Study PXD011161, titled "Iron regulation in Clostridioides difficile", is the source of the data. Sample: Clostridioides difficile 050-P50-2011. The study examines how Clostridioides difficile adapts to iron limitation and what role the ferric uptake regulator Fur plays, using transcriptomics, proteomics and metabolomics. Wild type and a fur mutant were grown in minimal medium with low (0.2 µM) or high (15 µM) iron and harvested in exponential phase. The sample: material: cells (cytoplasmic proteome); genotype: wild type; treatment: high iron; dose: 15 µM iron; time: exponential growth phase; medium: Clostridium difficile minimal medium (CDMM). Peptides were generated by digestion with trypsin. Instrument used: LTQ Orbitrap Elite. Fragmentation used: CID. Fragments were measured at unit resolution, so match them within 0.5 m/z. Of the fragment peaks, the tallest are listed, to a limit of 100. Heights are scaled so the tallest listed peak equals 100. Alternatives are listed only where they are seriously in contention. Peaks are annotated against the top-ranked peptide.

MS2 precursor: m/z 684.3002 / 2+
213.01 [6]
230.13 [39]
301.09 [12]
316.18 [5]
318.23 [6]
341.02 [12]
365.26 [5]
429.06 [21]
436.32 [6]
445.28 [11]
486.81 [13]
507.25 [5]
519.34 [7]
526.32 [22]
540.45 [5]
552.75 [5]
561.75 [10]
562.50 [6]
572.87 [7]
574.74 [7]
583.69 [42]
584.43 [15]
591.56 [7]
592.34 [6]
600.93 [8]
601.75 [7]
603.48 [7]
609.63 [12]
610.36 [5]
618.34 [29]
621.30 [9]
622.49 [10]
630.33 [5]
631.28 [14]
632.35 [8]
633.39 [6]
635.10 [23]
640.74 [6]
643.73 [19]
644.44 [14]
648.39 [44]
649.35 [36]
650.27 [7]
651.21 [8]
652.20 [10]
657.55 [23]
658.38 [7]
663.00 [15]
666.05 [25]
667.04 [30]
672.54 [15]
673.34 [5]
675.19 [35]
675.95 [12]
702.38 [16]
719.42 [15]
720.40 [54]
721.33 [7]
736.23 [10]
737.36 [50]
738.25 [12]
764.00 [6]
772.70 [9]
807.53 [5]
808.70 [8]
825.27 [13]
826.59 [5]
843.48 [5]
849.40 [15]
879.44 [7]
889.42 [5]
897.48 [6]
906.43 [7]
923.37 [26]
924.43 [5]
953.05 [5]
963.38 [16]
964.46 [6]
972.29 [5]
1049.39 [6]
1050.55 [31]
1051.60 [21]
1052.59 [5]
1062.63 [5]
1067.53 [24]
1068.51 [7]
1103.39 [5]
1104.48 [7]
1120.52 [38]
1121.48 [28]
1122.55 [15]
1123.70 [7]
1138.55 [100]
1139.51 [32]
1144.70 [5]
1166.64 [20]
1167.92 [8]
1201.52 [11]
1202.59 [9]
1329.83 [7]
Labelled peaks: [(230.13, "y2"), (301.09, "y3"), (318.23, "b3"), (445.28, "y5"), (519.34, "b5"), (592.34, "y6"), (630.33, "b6-H2O"), (631.28, "b6-NH3 or y7-H2O"), (648.39, "b6"), (649.35, "y7"), (650.27, "y7 isotope"), (675.19, "precursor-H2O++"), (702.38, "b7-NH3 or y8-H2O"), (719.42, "b7"), (720.40, "y8"), (721.33, "y8 isotope"), (849.40, "y9"), (906.43, "b9-NH3"), (923.37, "b9"), (924.43, "b9 isotope"), (963.38, "y10"), (964.46, "y10 isotope"), (1050.55, "y11"), (1051.60, "y11 isotope"), (1067.53, "b11"), (1068.51, "b11 isotope"), (1120.52, "b12-H2O"), (1138.55, "b12"), (1139.51, "b12 isotope")]
Peptide call: GLFSNEAGM[Oxidation]GSAPN, 0.99
Calculated mass: 1366.5823 Da; Mass error: +2.6 ppm; Intensity explained: 44%; Neutral mass: 1366.586 Da; Specificity: one end was not made by the enzyme; Order not fixed by the main ion series: G1-F3, G10-S11, P13-N14